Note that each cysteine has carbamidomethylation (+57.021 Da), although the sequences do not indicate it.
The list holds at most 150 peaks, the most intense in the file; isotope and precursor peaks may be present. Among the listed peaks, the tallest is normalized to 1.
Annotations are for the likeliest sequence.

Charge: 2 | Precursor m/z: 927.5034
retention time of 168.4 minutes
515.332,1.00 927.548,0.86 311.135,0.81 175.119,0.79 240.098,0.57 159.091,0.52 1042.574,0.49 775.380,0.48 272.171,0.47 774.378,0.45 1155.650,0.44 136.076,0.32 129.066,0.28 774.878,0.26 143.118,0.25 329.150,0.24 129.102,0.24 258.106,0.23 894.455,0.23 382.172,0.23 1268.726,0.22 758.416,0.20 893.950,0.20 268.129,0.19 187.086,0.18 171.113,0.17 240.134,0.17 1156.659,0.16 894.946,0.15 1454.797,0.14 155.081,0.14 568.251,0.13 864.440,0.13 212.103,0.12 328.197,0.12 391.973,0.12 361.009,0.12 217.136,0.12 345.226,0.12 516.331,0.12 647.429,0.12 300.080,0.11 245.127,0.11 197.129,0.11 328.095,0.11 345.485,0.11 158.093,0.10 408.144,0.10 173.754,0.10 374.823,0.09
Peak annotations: y1 +R 175.119; y3 +GL 345.226; y5 +GI 515.332; y8 +AGD 758.416; y11 +GNI 1042.574; y12 +L 1155.650; y13 +L 1268.726; y14 +W 1454.797; b2 +EQ 258.106; b3 +A 329.150; y1-NH3 158.093; y3-NH3 328.197; b2-H2O 240.098; b3-H2O 311.135; b4-H2O 382.172; b5-H2O 568.251; int(AG) 129.066; int(LG-CO) 143.118; int(LG) 171.113; imm(W) 159.091; y5 M+1 516.331; y12 M+1 1156.659
Ranking:
1. EQAAWLLGNIAGDGIGLR, probability 99%
Molecular formula: C82H132N24O25; Calculated mass: 1852.9795 Da; Intensity explained: 55%; Backbone bonds with an ion: 10 of 17; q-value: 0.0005; Order not fixed by the main ion series: E1-Q2, G8-I10, A11-D13, G14-I15, G16-L17

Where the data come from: Derived from Chlamydomonas reinhardtii. The study characterises the ciliary glycocalyx of Chlamydomonas reinhardtii, whose main component is the mucin-like glycoprotein FMG1B, using cryo-EM, cryo-ET and proteomics, and compares wild type with fmg1b and fmg1a-fmg1b mutants. The runs deposited here are in-source CID LC-MS/MS analyses of isolated cilia from the wild-type strain, used to identify N-glycosites of FMG1B. Sample conditions: strain: M32; genotype: wild type; material: isolated cilia. Protease: trypsin. The mass spectrometer used was Q Exactive HF, with HCD as the fragmentation method.